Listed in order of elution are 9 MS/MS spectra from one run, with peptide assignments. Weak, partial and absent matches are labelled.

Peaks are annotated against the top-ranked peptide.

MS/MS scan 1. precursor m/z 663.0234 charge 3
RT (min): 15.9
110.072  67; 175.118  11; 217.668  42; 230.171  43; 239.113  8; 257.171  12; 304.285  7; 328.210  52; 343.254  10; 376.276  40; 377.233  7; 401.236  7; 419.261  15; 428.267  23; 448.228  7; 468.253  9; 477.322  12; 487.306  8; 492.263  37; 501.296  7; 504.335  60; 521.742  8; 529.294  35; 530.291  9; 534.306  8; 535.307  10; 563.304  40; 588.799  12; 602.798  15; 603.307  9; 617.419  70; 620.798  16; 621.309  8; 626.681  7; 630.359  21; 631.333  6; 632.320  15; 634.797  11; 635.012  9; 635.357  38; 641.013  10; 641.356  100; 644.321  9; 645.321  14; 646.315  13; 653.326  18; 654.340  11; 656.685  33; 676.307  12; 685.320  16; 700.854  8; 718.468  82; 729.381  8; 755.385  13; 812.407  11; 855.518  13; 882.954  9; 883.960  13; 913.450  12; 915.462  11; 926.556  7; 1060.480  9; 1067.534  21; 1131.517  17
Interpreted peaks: H immonium (110.07); cleaved tag (230.17); internal HT (239.11); y1 (376.28); b2 (401.24); y5-18(2+) (419.26); y5(2+) (428.27); y2-17 (487.31); a3 (501.30); y2 (504.34); b3 (529.29); y3 (617.42); b10(2+) (634.80); precursor-64(3+) (641.36); precursor-18(3+) (656.69); b11-18(2+) (676.31); b11(2+) (685.32); y4 (718.47); y11(2+) (729.38); b5 (755.39); b6 (812.41); y5 (855.52); b7 (913.45); y6 (926.56); b8 (1060.48); b9-64 (1067.53); b9 (1131.52)
Proposed sequence: [+229.1629]-GNQPEGTM[+15.9949]AHTIQK[+229.1629] as its M+1 isotope
How sure: high
Modified residues: a TMT 6/10/11-plex tag on the N-terminus, oxidation on M8 and a TMT 6/10/11-plex tag on K14
From protein: E3 ubiquitin-protein ligase (Dtx3l, D3Z8X6)
Measured neutral mass: 1986.048 Da (M+1 peak)

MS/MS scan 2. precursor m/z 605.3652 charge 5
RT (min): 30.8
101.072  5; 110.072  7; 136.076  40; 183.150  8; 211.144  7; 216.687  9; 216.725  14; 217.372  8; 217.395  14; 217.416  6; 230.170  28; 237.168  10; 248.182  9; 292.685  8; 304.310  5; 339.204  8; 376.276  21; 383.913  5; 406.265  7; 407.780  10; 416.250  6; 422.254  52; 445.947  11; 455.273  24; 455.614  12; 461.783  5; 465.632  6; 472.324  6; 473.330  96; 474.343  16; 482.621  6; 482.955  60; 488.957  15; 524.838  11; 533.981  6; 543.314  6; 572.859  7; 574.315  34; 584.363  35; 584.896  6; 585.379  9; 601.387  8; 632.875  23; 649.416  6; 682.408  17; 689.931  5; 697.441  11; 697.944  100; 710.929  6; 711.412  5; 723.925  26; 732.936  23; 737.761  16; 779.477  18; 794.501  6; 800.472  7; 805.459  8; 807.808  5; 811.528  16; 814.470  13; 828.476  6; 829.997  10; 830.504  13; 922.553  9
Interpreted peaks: Q immonium (101.07); H immonium (110.07); Y immonium (136.08); internal PL-28 (183.15); internal PL (211.14); cleaved tag (230.17); y2(2+) (237.17); y3-17(2+) (292.69); internal PLQ (339.20); y1 (376.28); b6(3+) (383.91); y5(2+) (406.27); b3(2+) (407.78); b7(3+) (422.25); b8(3+) (455.27); y8(3+) (465.63); y2 (473.33); b9(3+) (488.96); b5(2+) (524.84); b10(3+) (543.31); y3-17 (584.36); y6(2+) (584.90); y3 (601.39); b7(2+) (632.88); y7(2+) (649.42); b8(2+) (682.41); y4-17 (697.44); y8(2+) (697.94); b9-18(2+) (723.93); b9(2+) (732.94); b13(3+) (737.76); y9(2+) (779.48); y5-17 (794.50); b10-18(2+) (805.46); b15(3+) (807.81); y5 (811.53); b10(2+) (814.47); y10(2+) (830.00); y10(2+) M+1 (830.50); internal PEK[+229.1629]PLQ (922.55)
Proposed sequence: [+229.1629]-VQK[+229.1629]PHTDVTYPEK[+229.1629]PLQPK[+229.1629] as its M+1 isotope
How sure: high
Modified residues: a TMT 6/10/11-plex tag on the N-terminus, a TMT 6/10/11-plex tag on K3, a TMT 6/10/11-plex tag on K13 and a TMT 6/10/11-plex tag on K18
From protein: NADH:ubiquinone oxidoreductase subunit V3 (Ndufv3, G3V644)
Measured neutral mass: 3021.790 Da (M+1 peak)

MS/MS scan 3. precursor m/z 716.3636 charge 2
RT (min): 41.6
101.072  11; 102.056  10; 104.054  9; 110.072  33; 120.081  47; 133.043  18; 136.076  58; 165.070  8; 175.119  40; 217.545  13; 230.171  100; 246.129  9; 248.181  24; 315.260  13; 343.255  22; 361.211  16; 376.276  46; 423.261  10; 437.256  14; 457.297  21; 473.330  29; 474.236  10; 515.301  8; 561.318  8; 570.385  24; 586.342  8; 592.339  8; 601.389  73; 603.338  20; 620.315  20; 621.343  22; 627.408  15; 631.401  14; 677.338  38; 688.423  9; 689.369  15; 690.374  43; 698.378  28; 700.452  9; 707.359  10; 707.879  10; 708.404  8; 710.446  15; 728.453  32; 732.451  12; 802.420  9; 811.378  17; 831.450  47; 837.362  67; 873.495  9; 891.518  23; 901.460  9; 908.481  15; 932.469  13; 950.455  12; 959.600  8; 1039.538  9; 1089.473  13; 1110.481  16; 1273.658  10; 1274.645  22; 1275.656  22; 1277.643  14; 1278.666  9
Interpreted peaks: M immonium (104.05); Y immonium (136.08); y1 (175.12); cleaved tag (230.17); a1 (315.26); b1 (343.26); b3-18 (603.34); b3 (621.34); precursor-18(2+) (707.36); y7 (811.38); b7 (1039.54); y9 (1089.47)
Proposed sequence: [+229.1629]-IYDMSTVMSR
How sure: low
Measured neutral mass: 1430.713 Da

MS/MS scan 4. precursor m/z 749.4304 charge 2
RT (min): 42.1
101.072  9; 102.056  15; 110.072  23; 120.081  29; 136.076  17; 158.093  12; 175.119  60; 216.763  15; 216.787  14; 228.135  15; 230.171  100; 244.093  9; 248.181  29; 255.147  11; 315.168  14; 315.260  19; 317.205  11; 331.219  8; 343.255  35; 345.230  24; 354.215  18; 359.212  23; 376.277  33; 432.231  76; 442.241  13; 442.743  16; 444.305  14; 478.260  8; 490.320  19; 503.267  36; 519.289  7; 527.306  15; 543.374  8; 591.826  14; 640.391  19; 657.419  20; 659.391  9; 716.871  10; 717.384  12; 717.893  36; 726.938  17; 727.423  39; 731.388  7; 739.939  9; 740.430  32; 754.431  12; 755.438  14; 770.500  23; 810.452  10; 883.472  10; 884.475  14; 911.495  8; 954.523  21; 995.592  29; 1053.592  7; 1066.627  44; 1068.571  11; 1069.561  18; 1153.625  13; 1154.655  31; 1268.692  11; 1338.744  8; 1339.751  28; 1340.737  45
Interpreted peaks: E immonium (102.06); y1-17 (158.09); y1 (175.12); cleaved tag (230.17); b1 (317.21); y3 (345.23); b2 (432.23); b3 (503.27); precursor-18(2+) (740.43); b6 (810.45); b7 (911.50); y9 (995.59); y10 (1066.63); b9 (1153.63)
Proposed sequence: [+229.1629]-SDAPPLTLEGIR
How sure: high
Modified residues: a TMT 6/10/11-plex tag on the N-terminus
From protein: NADH:ubiquinone oxidoreductase subunit AB1 (Ndufab1, A0ABK0LEF7)
Measured neutral mass: 1496.846 Da

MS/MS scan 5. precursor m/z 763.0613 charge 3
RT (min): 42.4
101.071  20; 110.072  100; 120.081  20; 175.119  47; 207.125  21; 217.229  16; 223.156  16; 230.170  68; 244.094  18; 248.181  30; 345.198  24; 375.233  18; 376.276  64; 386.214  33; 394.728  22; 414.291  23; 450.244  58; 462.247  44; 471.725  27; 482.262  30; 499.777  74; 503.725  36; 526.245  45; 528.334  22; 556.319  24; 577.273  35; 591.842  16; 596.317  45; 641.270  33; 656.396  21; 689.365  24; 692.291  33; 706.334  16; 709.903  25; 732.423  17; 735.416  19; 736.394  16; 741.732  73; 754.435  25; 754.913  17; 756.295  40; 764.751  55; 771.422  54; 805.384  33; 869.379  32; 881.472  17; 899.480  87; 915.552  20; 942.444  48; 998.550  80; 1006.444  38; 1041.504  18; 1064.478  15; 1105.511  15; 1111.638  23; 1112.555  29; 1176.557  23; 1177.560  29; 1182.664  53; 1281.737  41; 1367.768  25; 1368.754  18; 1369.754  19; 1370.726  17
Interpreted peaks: Q immonium (101.07); H immonium (110.07); F immonium (120.08); y1 (175.12); cleaved tag (230.17); internal QD (244.09); b2 (414.29); y4-64 (462.25); y8-64(2+) (471.73); y8(2+) (503.73); y4 (526.25); b3 (528.33); y5-64 (577.27); y5 (641.27); b4 (656.40); b11(2+) (709.90); precursor-64(3+) (741.73); y6 (756.30); b5 (771.42); y7-64 (805.38); y7 (869.38); b14(2+) (881.47); b6 (899.48); y8-64 (942.44); b7 (998.55); y8 (1006.44); y9 (1105.51); b8 (1111.64); y10-64 (1112.56); y10 (1176.56); y10 M+1 (1177.56); b9 (1182.66); b10 (1281.74)
Proposed sequence: [+229.1629]-ALNQDQVIAVHIDN[+0.9840]GFM[+15.9949]R
How sure: high
Modified residues: a TMT 6/10/11-plex tag on the N-terminus, deamidation on N14 and oxidation on M17
From protein: GMP synthase [glutamine-hydrolyzing] (Gmps, Q4V7C6)
Measured neutral mass: 2286.162 Da

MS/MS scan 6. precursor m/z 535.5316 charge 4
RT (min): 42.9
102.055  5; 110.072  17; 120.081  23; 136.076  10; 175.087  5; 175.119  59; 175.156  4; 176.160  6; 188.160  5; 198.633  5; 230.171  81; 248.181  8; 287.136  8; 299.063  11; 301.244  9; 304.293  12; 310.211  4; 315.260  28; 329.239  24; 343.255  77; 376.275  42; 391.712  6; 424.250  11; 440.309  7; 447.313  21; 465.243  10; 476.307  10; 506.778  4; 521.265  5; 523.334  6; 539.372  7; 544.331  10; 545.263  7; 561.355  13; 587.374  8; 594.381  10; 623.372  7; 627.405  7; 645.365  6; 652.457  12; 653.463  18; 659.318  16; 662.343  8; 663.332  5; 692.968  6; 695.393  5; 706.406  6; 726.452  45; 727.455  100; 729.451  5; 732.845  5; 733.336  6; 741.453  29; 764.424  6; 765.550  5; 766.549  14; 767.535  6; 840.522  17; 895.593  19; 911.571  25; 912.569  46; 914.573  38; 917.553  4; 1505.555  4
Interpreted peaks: H immonium (110.07); F immonium (120.08); cleaved tag (230.17); y1 (376.28); b5(2+) (391.71); y2 (447.31); b6(2+) (465.24); y3-17 (544.33); b7(2+) (545.26); y3 (561.36); b4 (645.37); b9(2+) (659.32); b10(2+) (732.85)
Proposed sequence: [+229.1629]-AALC[+57.0215]HFC[+57.0215]IDM[+15.9949]LNAK[+229.1629] as its M+1 isotope
How sure: high
Modified residues: a TMT 6/10/11-plex tag on the N-terminus, carbamidomethylation on C4, carbamidomethylation on C7, oxidation on M10 and a TMT 6/10/11-plex tag on K14
From protein: Alpha-soluble NSF attachment protein (Napa, P54921)
Measured neutral mass: 2138.097 Da (M+1 peak)

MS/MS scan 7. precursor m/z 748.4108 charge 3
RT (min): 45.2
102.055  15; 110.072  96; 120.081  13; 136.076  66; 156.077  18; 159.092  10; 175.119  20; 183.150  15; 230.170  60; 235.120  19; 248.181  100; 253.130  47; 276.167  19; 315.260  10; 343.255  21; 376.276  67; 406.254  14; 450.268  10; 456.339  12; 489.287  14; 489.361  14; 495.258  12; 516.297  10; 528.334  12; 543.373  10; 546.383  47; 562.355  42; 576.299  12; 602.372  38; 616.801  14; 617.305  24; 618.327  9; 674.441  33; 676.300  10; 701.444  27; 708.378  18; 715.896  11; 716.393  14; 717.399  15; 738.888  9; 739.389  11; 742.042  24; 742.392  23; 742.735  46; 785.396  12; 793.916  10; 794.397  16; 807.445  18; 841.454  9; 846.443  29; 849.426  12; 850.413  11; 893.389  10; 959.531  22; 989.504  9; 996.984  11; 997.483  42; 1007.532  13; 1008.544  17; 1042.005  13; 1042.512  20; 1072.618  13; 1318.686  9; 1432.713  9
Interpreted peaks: E immonium (102.06); H immonium (110.07); cleaved tag (230.17); y1 (376.28); y5(2+) (406.25); y2 (489.36); y3 (546.38); b4 (618.33); y4 (674.44); b5 (717.40); precursor-17(3+) (742.74); b12(2+) (785.40); b6 (846.44); b13(2+) (849.43); b7 (959.53); b8 (1072.62); b10 (1318.69); b11 (1432.71)
Proposed sequence: [+229.1629]-DVSSVELLMN[+0.9840]NHQGIK[+229.1629]
How sure: medium
Lower-ranked matches: [+229.1629]-DVSSVELLMNN[+0.9840]HQGIK[+229.1629] (very low)
Measured neutral mass: 2242.211 Da

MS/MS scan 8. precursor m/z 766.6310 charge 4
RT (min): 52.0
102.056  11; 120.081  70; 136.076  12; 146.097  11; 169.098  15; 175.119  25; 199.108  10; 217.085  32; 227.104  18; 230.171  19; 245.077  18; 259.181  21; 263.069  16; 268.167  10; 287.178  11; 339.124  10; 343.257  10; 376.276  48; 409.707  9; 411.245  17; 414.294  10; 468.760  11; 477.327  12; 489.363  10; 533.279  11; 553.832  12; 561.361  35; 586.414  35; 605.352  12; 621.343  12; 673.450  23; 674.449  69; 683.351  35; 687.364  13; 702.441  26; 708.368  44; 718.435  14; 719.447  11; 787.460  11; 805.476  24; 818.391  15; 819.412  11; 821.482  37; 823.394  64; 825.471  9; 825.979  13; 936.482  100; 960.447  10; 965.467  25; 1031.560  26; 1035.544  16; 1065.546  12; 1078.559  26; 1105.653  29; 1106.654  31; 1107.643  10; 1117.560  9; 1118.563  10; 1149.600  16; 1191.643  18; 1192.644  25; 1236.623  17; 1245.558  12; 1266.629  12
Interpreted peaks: E immonium (102.06); F immonium (120.08); y1 (175.12); cleaved tag (230.17); b1 (343.26); b3 (605.35); b4 (718.44); b5-18 (787.46); b5 (805.48); y18(2+) (960.45); b7 (1031.56)
Proposed sequence: [+229.1629]-LN[+0.9840]FLSPELPAVAEFSTNETMGHSADR
How sure: low
Measured neutral mass: 3062.495 Da

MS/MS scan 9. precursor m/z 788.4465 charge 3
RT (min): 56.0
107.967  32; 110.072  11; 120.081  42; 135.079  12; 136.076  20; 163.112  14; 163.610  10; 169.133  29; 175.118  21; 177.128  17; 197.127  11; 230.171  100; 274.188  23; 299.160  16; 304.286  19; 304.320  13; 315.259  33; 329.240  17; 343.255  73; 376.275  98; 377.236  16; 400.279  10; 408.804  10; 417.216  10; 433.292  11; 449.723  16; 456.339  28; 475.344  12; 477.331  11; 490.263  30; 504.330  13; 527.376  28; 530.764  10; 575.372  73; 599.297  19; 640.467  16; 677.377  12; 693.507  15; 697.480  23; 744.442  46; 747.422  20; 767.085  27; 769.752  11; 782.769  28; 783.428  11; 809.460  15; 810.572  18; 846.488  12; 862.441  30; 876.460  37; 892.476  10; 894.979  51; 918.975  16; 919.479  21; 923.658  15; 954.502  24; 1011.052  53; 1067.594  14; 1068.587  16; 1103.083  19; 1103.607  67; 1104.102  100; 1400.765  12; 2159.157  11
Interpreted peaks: cleaved tag (230.17); a1 (315.26); b1 (343.26); y1 (376.28); b2 (456.34); y2 (504.33); b3 (527.38); y3 (575.37); y9(2+) (599.30); b4 (640.47); b5 (697.48); y5 (747.42); precursor-17(3+) (782.77); b6 (810.57); y14(2+) (862.44); y6 (876.46); y15(2+) (918.98); y15(2+) M+1 (919.48); b7 (923.66); y16(2+) (954.50); y17(2+) (1011.05)
Proposed sequence: [+229.1629]-ILAIGLINEALDEGDAQK[+229.1629] and a sodium ion in place of a proton (+21.982 Da), position not fixed by the fragments
How sure: fairly high
From protein: IQ motif containing GTPase activating protein 1 (Iqgap1, A0A8I6AJK7)
Measured neutral mass: 2362.318 Da

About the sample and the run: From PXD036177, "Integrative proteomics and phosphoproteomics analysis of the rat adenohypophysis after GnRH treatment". The sample originates from Rattus norvegicus. The study asks how gonadotropin-releasing hormone (GnRH) stimulation changes protein abundance and protein phosphorylation in the rat adenohypophysis, in relation to FSH synthesis and secretion. Male rats received a GnRH analog (gonadorelin) or served as negative controls, three pooled replicates per group. Samples were TMT-labelled, combined, fractionated by high-pH HPLC and analysed for the proteome and an IMAC-enriched phosphoproteome. Sample details: material: adenohypophysis; multiplexed conditions: negative control and GnRH (gonadorelin) treated. Digestion: trypsin. Spectra were acquired by HCD fragmentation; the instrument was Q Exactive HF.